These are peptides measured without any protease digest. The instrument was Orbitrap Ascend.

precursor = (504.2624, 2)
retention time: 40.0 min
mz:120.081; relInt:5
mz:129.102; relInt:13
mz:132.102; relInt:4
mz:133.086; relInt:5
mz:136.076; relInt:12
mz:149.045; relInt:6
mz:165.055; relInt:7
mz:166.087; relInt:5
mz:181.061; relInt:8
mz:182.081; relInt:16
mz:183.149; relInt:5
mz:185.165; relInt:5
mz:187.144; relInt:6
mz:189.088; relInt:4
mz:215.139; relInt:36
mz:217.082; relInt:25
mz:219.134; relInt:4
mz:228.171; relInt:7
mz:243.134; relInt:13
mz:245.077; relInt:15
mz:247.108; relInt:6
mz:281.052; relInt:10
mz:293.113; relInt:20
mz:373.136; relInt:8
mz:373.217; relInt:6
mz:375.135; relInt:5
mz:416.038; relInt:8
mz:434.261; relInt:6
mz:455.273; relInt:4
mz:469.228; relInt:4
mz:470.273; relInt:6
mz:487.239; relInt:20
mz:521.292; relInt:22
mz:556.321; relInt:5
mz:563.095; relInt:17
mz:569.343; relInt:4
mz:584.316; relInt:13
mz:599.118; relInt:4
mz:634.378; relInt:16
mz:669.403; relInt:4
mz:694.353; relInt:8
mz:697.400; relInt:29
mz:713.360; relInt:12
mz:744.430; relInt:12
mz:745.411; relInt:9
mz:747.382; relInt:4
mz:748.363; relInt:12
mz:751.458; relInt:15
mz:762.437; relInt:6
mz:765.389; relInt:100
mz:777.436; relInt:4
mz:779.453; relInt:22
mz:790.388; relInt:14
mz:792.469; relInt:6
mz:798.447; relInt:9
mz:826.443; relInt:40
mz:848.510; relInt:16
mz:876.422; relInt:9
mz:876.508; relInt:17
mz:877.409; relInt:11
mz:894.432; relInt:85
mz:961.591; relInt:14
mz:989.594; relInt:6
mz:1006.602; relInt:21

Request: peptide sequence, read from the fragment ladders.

The precursor at m/z 504.2624, charge 2+, has a neutral mass of 1006.510 Da.

Take water plus a proton (19.018) as the start and read the y series from the C-terminus:
y1 182.081: +163.063 = Y
y ion 694.353: +512.272 = a stretch that the mass alone does not identify
y ion 765.389: +71.036 = A
y ion 894.432: +129.043 = E
The gap from the last y ion to the whole peptide (MH+) is 113.09, which corresponds to L/I

Series: b; read from: N-terminus; start: a proton (1.007):
b2 243.134: +242.127 = maybe E + L/I, or K + N; order not shown
b4 470.273: +227.139 = maybe A + R, or L/I + N, or Q + V; order not shown
b5 569.343: +99.070 = V
b6 697.400: +128.057 = Q
b7 826.443: +129.043 = E
Last b -> MH+ - H2O (whole peptide): 163.06 = Y

Joining the ladders at b 470.273 and y 694.353: 156.10 = R

The peptide that matches is IEARVQEY, with a calculated mass of 1006.508 Da. The steps do not tell L from I, so the letters chosen there are not shown by the ladders.

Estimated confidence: high
Fragment assignments:
ion	m/z
imm Y	136.08
y(1)	182.08
a(2)	215.14
b(2)	243.13
y(2)-H2O	293.11
int(ARVQ)	455.27
b(4)	470.27
b(5)	569.34
a(6)	669.40
y(5)	694.35
b(6)	697.40
y(6)-H2O	747.38
y(6)-NH3	748.36
y(6)	765.39
a(7)	798.45
b(7)	826.44
y(7)-H2O	876.42
y(7)-NH3	877.41
y(7)	894.43
Probably co-isolated: DEQLSKSSL/2 at m/z 503.76, with y(1) 132.10, y(2) 219.13, b(2) 245.08, b(3) 373.14, y(4) 434.26, y(5) 521.29, y(6) 634.38, y(7) 762.44